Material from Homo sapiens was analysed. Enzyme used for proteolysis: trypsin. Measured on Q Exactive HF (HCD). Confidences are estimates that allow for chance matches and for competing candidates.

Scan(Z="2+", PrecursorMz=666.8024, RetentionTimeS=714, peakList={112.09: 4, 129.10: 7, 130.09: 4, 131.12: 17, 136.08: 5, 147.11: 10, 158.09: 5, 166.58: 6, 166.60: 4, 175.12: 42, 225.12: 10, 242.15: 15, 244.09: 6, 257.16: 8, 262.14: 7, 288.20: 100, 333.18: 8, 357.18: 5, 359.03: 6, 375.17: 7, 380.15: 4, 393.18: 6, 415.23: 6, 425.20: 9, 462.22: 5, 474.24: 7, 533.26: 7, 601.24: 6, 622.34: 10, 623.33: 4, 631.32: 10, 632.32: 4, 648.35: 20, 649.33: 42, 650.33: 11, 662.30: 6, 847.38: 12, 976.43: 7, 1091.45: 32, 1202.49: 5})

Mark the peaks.
147.11: y1, 333.18: y3, 462.22: y4, 533.26: y5, 662.30: y6, 847.38: y8, 976.43: y9, 1091.45: y10, 242.15: b2, 357.18: b3, 129.10: y1-H2O, 130.09: y1-NH3, 1202.49: y11-NH3, 225.12: b2-NH3

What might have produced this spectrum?
LQDEGQEAEGEK
Estimated confidence: very high, 99%

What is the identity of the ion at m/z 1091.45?
The ion observed at m/z 1091.45 is y10. It represents the last 10 residues (DEGQEAEGEK), charge 1+.